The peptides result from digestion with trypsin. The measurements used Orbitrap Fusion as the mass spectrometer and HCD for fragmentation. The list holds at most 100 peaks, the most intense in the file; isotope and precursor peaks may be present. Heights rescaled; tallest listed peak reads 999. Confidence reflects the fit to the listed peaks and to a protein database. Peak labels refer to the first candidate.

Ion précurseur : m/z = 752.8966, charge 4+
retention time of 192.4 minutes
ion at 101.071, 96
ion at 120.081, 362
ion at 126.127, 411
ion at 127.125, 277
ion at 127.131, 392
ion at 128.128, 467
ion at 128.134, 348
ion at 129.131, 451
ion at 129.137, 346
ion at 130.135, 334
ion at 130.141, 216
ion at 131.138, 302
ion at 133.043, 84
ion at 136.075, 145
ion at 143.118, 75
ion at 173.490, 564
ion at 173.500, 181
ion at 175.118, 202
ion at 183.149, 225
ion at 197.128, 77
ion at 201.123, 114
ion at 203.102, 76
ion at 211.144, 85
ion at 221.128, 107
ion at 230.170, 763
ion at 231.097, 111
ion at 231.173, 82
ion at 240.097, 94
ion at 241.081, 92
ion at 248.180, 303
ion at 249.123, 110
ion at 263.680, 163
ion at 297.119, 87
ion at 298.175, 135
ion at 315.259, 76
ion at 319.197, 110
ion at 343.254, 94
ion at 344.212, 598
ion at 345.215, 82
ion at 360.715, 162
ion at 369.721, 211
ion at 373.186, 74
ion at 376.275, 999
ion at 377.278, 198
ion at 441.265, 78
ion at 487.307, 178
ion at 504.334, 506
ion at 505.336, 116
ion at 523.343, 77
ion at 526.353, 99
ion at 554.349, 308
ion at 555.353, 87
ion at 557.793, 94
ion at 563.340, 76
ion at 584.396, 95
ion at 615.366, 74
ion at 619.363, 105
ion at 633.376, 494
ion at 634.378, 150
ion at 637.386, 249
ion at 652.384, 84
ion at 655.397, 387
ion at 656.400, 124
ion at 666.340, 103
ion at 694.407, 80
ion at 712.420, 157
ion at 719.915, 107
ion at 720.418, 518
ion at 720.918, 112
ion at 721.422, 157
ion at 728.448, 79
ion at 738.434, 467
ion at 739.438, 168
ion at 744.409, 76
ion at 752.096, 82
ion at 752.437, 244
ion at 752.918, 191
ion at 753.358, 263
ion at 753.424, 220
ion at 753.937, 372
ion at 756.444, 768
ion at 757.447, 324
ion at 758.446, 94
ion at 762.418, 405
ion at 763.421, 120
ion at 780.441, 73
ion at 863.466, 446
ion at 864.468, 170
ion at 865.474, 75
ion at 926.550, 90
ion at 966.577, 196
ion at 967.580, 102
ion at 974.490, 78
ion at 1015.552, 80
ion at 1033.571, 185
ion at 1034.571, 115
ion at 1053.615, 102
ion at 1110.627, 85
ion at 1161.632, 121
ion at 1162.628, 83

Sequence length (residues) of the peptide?
A total of 24 residues.

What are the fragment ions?
376.275 y_1+ +K(tmt); 504.334 y_2+ +Q; 633.376 y_3+ +E; 762.418 y_4+ +E; 863.466 y_5+ +T; 1033.571 y_7+ +GL; 1161.632 y_9+ +GA; 344.212 b_1+ +(tmt)-N; 441.265 b_2+ +P; 554.349 b_3+ +L; 655.397 b_4+ +T; 756.444 b_5+ +T; 966.577 b_7+ +PL; 1053.615 b_8+ +S; 1110.627 b_9+ +G; 487.307 y_2-NH3+; 615.366 y_3-H2O+; 744.409 y_4-H2O+; 1015.552 y_7-H2O+; 637.386 b_4-H2O+; 738.434 b_5-H2O+; 526.353 a_3+; 728.448 a_5+; 183.149 PL-CO internal; 201.123 LS internal; 203.102 TT internal; 211.144 PL internal; 221.128 TF-CO internal; 231.097 TE internal; 249.123 TF internal; 298.175 PLS internal; 101.071 imm. Q; 120.081 imm. F; 133.043 imm. C(cam); 230.170 intact tag; 126.127 reporter; 127.125 reporter; 127.131 reporter; 128.128 reporter; 128.134 reporter; 129.131 reporter; 129.137 reporter; 130.135 reporter; 130.141 reporter; 131.138 reporter; 231.173 intact tag 13C; 345.215 b_1+ 13C; 377.278 y_1+ 13C; 505.336 y_2+ 13C; 555.353 b_3+ 13C; 634.378 y_3+ 13C; 656.400 b_4+ 13C; 739.438 b_5-H2O+ 13C; 757.447 b_5+ 13C; 758.446 b_5+ 13C2; 763.421 y_4+ 13C; 864.468 y_5+ 13C; 865.474 y_5+ 13C2; 967.580 b_7+ 13C; 1034.571 y_7+ 13C; 1162.628 y_9+ 13C

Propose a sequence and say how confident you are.
(tmt)-NPLTTPLSGC(cam)TFTVEGAGLTEEQK(tmt)
Posterior probability: 99%

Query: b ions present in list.
b1, b2, b3, b4, b5, b7, b8 and b9.

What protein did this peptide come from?
Protein-glutamine gamma-glutamyltransferase 2 (TGM2, A0A0B8RZZ6), residues 611 to 634.